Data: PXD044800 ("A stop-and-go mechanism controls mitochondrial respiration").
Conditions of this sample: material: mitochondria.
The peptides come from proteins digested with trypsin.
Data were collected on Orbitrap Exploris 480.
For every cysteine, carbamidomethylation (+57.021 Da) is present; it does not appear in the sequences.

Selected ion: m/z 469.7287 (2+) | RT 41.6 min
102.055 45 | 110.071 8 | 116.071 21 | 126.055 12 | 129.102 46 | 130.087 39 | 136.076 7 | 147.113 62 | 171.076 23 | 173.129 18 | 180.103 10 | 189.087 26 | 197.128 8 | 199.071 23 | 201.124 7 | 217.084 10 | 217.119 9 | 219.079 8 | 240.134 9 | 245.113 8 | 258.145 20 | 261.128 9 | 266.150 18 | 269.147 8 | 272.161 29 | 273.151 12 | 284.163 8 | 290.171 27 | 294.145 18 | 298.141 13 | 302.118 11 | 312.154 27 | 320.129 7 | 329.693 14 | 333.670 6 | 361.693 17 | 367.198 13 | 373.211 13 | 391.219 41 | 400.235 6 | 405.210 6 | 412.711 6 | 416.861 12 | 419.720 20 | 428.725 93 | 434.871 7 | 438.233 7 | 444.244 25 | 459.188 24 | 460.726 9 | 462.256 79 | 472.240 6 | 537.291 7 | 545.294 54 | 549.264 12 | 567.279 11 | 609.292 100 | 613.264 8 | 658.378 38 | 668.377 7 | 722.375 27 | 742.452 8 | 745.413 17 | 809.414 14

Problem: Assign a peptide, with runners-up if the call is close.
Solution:
1. ESLM(+15.99)ATE(+14.02)K (0.90)

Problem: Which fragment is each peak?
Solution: 147.11: y_1 | 290.17: y_2 | 391.22: y_3 | 462.26: y_4 | 609.29: y_5 | 722.38: y_6 | 361.69: y_6²⁺ | 809.41: y_7 | 405.21: y_7²⁺ | 217.08: b_2 | 129.10: y_1-H2O | 130.09: y_1-NH3 | 272.16: y_2-H2O | 373.21: y_3-H2O | 444.24: y_4-H2O | 545.29: y_5-CH4SO | 658.38: y_6-CH4SO | 329.69: y_6-CH4SO²⁺ | 745.41: y_7-CH4SO | 199.07: b_2-H2O | 312.15: b_3-H2O | 459.19: b_4-H2O | 102.06: a_1 | 189.09: a_2 | 460.73: p-H2O²⁺ | 173.13: internal-SL-CO | 201.12: internal-SL | 217.12: internal-TE(+14.02)-CO | 219.08: internal-M(+15.99)A | 245.11: internal-TE(+14.02) | 261.13: internal-LM(+15.99) | 302.12: internal-M(+15.99)AT-H2O | 320.13: internal-M(+15.99)AT

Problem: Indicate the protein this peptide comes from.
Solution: Cytochrome c oxidase subunit 13, mitochondrial (COX13, P32799), residues 35 to 42.

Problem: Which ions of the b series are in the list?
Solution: b2.

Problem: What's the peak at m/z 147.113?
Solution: The peak at m/z 147.113 is the ion y_1, which here means the last residue (K), charge 1+.

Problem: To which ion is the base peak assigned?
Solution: Ion y_5 is the peak at m/z 609.292: the last 5 residues (MATEK), charge 1+.